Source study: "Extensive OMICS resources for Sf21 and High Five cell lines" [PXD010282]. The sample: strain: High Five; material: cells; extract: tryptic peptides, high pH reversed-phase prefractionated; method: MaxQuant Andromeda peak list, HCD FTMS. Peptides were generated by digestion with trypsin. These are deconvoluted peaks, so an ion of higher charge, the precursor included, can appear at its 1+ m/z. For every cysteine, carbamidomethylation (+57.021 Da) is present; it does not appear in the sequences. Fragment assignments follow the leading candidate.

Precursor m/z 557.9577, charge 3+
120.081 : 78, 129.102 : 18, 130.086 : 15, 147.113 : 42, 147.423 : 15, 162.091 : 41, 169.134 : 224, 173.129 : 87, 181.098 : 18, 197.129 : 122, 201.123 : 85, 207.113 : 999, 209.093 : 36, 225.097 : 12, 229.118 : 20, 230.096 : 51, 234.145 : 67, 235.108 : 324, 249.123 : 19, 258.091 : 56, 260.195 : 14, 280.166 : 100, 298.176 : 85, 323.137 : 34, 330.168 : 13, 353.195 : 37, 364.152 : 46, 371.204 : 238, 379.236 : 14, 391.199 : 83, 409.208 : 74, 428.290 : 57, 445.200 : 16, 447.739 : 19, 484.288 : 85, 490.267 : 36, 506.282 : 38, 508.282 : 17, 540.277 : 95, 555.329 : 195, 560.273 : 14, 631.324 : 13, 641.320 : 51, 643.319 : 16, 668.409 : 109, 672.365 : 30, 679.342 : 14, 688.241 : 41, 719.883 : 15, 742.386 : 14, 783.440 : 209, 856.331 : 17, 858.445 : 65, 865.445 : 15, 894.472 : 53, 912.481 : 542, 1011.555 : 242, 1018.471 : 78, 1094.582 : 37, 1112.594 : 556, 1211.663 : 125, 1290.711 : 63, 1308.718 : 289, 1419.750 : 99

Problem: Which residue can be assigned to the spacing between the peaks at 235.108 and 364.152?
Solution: Gap: 129.044 | Match: glutamate (E) | Residue mass: 129.043

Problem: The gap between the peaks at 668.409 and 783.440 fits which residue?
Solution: Observed 115.031, residue mass 115.027, matched to aspartate (D).

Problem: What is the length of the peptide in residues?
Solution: The peptide is 15 residues long.

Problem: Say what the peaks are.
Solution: imm. F at 120.081, y1-H2O at 129.102, y1-NH3 at 130.086, y1 at 147.113, internal PV-CO at 169.134, internal VT-CO at 173.129, internal PV at 197.129, internal VT at 201.123, a2 at 207.113, internal HS at 225.097, internal VE at 229.118, y2 at 234.145, b2 at 235.108, internal PVT-H2O at 280.166, internal PVT at 298.176, internal TVE at 330.168, y3-H2O at 353.195, b3 at 364.152, y3 at 371.204, y8-H2O(2+) at 447.739, y4 at 484.288, y9(2+) at 506.282, y5 at 555.329, b5 at 560.273, b6-H2O at 643.319, y6 at 668.409, b7-H2O at 742.386, y7 at 783.440, y8-H2O at 894.472, y8 at 912.481, y9 at 1011.555, y10-H2O at 1094.582, y10 at 1112.594, y11 at 1211.663, y12-H2O at 1290.711, y12 at 1308.718, y13-H2O at 1419.750

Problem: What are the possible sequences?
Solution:
1. SFEPVTVEDLAIHSK: 99%

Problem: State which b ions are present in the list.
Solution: b2, b3 and b5.